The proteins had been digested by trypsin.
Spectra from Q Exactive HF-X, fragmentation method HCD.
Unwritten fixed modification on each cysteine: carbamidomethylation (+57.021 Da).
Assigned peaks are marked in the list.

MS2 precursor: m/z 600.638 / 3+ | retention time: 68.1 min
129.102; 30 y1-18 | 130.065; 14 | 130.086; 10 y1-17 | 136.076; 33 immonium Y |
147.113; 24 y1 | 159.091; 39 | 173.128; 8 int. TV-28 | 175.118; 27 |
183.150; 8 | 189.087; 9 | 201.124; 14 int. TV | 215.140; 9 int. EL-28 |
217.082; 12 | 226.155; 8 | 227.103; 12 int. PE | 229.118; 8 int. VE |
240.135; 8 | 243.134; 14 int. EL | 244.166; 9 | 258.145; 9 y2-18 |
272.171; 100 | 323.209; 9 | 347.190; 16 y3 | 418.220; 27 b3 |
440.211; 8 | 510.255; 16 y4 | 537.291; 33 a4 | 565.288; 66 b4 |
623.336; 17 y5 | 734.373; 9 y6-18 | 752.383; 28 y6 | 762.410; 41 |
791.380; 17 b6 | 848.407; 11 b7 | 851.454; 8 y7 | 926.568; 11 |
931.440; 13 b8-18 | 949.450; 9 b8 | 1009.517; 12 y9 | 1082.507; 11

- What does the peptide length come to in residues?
  Residue count: 15.

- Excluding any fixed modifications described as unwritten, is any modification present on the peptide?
  No reportable modification.

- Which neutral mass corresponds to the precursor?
  That works out to 1798.892 Da: (m/z − 1.00728) × 3.

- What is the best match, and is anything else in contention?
  1. RFNFPEGTVELYAEK - near certain

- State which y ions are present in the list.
  y1, y3, y4, y5, y6, y7 and y9.

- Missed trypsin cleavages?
  Yes; the enzyme missed 1, after R1.

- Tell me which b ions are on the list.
  b3, b4, b6, b7 and b8.